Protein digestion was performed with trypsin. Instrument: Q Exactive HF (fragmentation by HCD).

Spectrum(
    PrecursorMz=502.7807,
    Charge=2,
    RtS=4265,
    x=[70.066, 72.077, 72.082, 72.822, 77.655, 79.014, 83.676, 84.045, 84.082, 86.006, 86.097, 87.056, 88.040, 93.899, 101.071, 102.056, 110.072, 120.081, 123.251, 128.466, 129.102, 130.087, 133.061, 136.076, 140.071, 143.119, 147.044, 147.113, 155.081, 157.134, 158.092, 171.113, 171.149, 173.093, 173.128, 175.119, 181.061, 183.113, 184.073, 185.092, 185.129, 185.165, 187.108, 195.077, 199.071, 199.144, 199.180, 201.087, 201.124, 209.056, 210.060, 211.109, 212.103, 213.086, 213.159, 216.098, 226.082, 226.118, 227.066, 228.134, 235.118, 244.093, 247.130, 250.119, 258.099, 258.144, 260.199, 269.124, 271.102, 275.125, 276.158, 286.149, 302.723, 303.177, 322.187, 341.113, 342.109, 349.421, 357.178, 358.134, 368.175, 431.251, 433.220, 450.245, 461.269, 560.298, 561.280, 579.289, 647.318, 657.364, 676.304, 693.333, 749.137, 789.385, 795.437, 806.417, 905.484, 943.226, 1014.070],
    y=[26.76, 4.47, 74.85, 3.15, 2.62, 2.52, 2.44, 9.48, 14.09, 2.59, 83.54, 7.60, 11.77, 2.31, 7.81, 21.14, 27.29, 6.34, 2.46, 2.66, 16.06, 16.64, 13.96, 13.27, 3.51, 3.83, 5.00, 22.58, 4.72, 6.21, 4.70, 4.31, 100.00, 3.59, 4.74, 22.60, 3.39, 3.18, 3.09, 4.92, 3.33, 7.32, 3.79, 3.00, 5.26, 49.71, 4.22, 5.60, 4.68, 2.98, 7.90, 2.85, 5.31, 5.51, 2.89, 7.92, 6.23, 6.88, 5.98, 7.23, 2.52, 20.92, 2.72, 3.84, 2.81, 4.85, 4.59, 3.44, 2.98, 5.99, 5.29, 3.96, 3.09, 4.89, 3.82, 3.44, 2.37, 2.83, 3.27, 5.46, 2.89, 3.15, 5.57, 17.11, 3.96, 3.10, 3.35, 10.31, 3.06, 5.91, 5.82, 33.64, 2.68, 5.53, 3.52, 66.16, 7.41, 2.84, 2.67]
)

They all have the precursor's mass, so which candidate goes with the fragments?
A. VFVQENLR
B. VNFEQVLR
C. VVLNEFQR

C

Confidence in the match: 99%
Peak labels: 171.15 a2 | 86.10 imm L/I | 72.08 imm V | 806.42 y6 | 199.14 b2 | 693.33 y5 | 175.12 y1 | 102.06 imm E | 244.09 int. NE | 450.25 y3 | 579.29 y4 | 84.05 imm E-H2O | 216.10 int. NE-CO | 101.07 imm Q | 87.06 imm N | 905.48 y7 | 185.17 int. VL-CO | 228.13 int. LN | 120.08 imm F | 226.08 int. NE-H2O | 676.30 y5-NH3 | 433.22 y3-NH3 | 789.39 y6-NH3 | 303.18 y2 | 158.09 y1-NH3 | 286.15 y2-NH3 | 561.28 y4-H2O | 357.18 int. LNE | 213.16 int. VL